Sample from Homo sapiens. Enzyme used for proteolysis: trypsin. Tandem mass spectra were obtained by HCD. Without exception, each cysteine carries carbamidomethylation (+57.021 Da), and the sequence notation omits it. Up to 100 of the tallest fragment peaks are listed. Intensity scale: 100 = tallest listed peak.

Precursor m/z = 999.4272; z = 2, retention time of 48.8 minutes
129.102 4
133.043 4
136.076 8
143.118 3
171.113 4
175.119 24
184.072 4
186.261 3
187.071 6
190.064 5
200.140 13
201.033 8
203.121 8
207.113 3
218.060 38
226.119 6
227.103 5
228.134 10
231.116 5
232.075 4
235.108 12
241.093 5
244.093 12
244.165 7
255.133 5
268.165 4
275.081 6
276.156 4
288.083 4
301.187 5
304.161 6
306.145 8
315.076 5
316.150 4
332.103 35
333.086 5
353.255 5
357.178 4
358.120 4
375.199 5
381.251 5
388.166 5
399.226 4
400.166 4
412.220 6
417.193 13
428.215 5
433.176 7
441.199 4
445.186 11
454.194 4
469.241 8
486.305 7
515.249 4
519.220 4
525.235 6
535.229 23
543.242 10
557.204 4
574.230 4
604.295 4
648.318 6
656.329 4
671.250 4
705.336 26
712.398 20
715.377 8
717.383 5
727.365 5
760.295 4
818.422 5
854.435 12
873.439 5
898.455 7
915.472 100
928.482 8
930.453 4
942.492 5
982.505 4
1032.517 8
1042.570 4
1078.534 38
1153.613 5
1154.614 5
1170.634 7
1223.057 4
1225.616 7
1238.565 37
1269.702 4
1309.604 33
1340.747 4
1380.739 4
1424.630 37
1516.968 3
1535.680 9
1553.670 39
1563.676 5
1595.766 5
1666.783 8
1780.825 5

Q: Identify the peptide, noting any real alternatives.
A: GCNIEN(+0.98)ACYPLGICAER (99%)

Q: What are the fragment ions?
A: 133.043 [immonium C(cam)], 136.076 [immonium Y], 143.118 [int(LG-28)], 171.113 [int(LG)], 175.119 [y1], 187.071 [int(N(+0.98)A)], 190.064 [a2], 200.140 [int(NI-28)], 218.060 [b2], 228.134 [int(NI)], 232.075 [int(AC)], 268.165 [int(PLG)], 275.081 [int(CN)], 304.161 [y2], 315.076 [b3-17], 332.103 [b3], 357.178 [int(NIE)], 375.199 [y3], 381.251 [int(PLGI)], 388.166 [int(CNI)], 417.193 [a4], 445.186 [b4], 535.229 [y4], 557.204 [b5-17], 574.230 [b5], 648.318 [y5], 671.250 [b6-18], 705.336 [y6], 760.295 [b7], 818.422 [y7], 915.472 [y8], 1078.534 [y9], 1238.565 [y10], 1309.604 [y11], 1424.630 [y12], 1553.670 [y13]

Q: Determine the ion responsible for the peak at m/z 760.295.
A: The identity of the m/z 760.295 peak is b7: the first 7 residues (GCNIENA), charge 1+.